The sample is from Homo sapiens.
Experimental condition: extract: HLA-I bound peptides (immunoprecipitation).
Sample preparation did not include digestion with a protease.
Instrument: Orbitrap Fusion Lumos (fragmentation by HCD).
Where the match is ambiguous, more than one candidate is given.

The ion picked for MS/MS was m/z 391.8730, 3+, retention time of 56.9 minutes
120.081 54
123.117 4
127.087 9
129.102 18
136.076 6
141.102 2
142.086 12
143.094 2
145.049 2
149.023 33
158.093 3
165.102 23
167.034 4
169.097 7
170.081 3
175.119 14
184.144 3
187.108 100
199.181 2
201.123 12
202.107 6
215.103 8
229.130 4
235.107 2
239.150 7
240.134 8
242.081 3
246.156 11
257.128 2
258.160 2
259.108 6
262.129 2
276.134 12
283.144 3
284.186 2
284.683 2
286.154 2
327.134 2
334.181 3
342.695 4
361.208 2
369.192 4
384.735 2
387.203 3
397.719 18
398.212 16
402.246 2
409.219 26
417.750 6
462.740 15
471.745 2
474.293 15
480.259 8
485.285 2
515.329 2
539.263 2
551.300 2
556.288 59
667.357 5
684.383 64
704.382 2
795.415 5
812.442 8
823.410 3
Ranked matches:
1. DVFQKFYAR (firm)
Formula: C56H80N14O14
Monoisotopic mass: 1172.5978 Da
Precursor error: -0.6 ppm
Cleavages seen: 7 of 8
From protein: Cullin-2 (CUL2, Q13617)
Protein positions: 429-437
Protein's organism: Homo sapiens
Peak labels:
ion	m/z
F immonium	120.081
Y immonium	136.076
y(1)-NH3	158.093
y(1)	175.119
a(2)	187.108
b(2)	215.103
y(2)-NH3	229.130
internal YA	235.107
y(2)	246.156
internal FQ	276.134
y(5)++	342.695
y(6)-NH3++	398.212
y(3)	409.219
y(7)-NH3++	471.745
y(7)++	480.259
y(4)-NH3	539.263
internal FQKF	551.300
y(4)	556.288
y(5)-NH3	667.357
y(5)	684.383
y(6)-NH3	795.415
y(6)	812.442